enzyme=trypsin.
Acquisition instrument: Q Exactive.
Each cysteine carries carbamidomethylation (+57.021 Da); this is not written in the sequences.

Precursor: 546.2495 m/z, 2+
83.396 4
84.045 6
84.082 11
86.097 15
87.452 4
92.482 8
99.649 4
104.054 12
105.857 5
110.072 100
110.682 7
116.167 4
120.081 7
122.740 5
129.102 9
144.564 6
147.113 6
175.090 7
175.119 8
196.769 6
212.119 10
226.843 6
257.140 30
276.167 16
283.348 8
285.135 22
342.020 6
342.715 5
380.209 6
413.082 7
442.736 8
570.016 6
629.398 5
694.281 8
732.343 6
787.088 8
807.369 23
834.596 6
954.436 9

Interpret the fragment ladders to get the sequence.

Precursor m/z 546.2495, charge 2+, neutral mass 1090.484 Da.

We read the y series from the C-terminus, starting from water plus a proton (19.018):
y1 175.119: +156.101 = R
y2 276.167: +101.048 = T
y? 694.281: +418.114 = residues left unassigned
y? 807.369: +113.088 = L/I
y? 954.436: +147.067 = F
Taking the last y ion from MH+ leaves 137.06 = H

Reading, N- to C-terminus: HFL<418.114>TR (unresolved stretches are given as masses). I and L are not distinguished.

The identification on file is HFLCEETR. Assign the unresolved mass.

- C[Carbamidomethyl]EE: calculated 418.116, observed 418.114
Its calculated mass is 1090.487 Da, and the precursor gives 1090.484.

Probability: 0.99
Fragment assignments: immonium E-H2O at 84.045 | immonium L/I at 86.097 | immonium H at 110.072 | immonium F at 120.081 | y1 at 175.119 | a2 at 257.140 | y2 at 276.167 | b2 at 285.135 | b3-H2O at 380.209 | y5 at 694.281 | y6 at 807.369 | y7 at 954.436